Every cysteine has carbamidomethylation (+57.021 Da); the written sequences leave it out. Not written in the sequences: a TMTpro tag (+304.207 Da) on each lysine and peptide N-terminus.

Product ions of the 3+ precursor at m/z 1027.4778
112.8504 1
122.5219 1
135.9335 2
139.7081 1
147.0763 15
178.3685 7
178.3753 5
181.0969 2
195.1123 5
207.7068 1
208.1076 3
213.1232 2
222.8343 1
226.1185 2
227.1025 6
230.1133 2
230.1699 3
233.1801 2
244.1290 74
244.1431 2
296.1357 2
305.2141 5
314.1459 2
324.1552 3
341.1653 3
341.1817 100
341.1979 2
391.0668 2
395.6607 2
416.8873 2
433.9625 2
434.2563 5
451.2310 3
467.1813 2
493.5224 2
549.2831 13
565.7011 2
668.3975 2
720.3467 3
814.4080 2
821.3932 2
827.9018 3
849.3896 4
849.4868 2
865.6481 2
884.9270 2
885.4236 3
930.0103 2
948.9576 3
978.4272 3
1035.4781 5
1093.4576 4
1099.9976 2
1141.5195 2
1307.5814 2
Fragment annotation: 147.0763 -> y1 | 244.1290 -> y2 | 341.1817 -> y3 | 434.2563 -> b1 | 549.2831 -> b2 | 720.3467 -> b4 | 849.3896 -> b5 | 978.4272 -> b6 | 1093.4576 -> b7 | 827.9018 -> b9 2+ | 884.9270 -> b10 2+ | 948.9576 -> b11 2+ | 226.1185 -> y2-H2O | 227.1025 -> y2-NH3 | 324.1552 -> y3-NH3 | 451.2310 -> y4-H2O | 1141.5195 -> b15-NH3 2+ | 821.3932 -> a5 | 195.1123 -> internal PP | 230.1133 -> internal TQ | 314.1459 -> internal QGQ | 305.2141 -> cleaved tag | 885.4236 -> b10 2+ isotope
Putative peptide: EDGNEEDKENQGDETQGQQPPQ (99%)
Modifications: only the fixed ones
Mass error: +0.5 ppm
Bond coverage: 12 of 21
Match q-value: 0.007
Species: Mus musculus
Termini: one end was not made by the enzyme

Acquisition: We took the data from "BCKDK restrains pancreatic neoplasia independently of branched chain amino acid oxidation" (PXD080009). Sampled organism(s): Mus musculus. Pancreas ground under liquid nitrogen, lysed with SDC, S-trap tryptic digestion, TMTpro 16-plex labelling, Fe-NTA phosphopeptide enrichment, nanoLC Orbitrap Fusion Lumos with FAIMS, DDA hrMS2. The sample: material: pancreas tissue; extract: phosphopeptide enrichment (Fe-NTA). The sample was digested using trypsin. How were the spectra acquired? On Orbitrap Fusion Lumos, using HCD.